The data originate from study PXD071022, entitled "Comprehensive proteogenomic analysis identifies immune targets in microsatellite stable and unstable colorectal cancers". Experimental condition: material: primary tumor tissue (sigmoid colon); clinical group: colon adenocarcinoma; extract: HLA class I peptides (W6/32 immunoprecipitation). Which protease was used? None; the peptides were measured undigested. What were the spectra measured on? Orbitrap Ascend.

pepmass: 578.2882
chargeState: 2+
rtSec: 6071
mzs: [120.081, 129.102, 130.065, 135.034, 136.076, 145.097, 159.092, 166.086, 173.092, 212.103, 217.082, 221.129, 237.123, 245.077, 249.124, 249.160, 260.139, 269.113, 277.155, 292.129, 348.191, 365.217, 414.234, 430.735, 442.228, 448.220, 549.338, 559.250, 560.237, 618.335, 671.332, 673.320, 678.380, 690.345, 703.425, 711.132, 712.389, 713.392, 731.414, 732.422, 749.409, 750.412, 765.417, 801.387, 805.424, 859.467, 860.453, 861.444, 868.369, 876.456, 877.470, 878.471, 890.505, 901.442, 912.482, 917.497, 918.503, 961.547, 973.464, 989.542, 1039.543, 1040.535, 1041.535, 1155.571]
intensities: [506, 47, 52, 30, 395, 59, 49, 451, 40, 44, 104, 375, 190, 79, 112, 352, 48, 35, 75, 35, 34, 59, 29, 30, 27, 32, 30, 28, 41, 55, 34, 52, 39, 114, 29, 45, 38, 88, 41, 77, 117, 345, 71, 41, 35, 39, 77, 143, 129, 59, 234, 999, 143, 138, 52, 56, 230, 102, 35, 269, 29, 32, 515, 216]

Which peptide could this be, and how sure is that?
TFVDNIQTAF, 0.99

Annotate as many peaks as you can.
120.08,F immonium
166.09,y1
221.13,a2
1155.57,parent
237.12,y2
901.44,b8-H2O
690.35,b6
249.12,b2
673.32,b6-NH3
560.24,b5-NH3
973.46,b9-NH3
348.19,b3
448.22,y4-H2O
414.23,internal IQTA
559.25,b5-H2O
442.23,internal VDNI
Likely also present: IYQGRLWAF (2+), giving b2 277.16, b5 618.34, y6 749.41, y7 877.47, b7 917.50, y8 1040.54